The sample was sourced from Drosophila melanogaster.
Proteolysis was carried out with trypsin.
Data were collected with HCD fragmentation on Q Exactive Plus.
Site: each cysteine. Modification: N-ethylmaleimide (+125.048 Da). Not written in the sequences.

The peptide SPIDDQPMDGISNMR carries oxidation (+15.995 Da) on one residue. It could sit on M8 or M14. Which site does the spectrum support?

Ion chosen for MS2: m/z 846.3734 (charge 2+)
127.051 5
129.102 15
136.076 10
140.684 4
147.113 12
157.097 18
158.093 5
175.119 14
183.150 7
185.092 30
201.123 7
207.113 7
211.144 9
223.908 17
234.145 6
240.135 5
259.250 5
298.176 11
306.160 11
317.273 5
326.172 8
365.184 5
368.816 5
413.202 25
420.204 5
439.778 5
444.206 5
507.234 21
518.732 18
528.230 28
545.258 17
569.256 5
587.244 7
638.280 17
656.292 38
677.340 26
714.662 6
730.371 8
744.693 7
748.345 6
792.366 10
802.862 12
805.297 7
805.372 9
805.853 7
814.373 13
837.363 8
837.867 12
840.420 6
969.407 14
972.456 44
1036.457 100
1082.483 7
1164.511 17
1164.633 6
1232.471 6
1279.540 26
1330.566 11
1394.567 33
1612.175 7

M8 is the modified position, so the peptide reads SPIDDQPM(ox)DGISNMR. y2 at 306.160, y4 at 507.234 and y6 at 677.340 can be matched with the modification on M8, but not with it on M14.

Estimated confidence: confident
Ion assignments:
175.12: y1
306.16: y2
420.20: y3
507.23: y4
677.34: y6
792.37: y7
1036.46: y9
518.73: y9++
1164.51: y10
1279.54: y11
1394.57: y12
802.86: y14++
185.09: b2
298.18: b3
413.20: b4
528.23: b5
656.29: b6
158.09: y1-NH3
972.46: y9-CH4SO
1330.57: y12-CH4SO
638.28: b6-H2O
157.10: a2
814.37: prec-CH4SO++
837.36: prec-H2O++
837.87: prec-NH3++
183.15: int(PI-CO)
201.12: int(IS)
211.14: int(PI)
326.17: int(PID)
569.26: int(PIDDQ)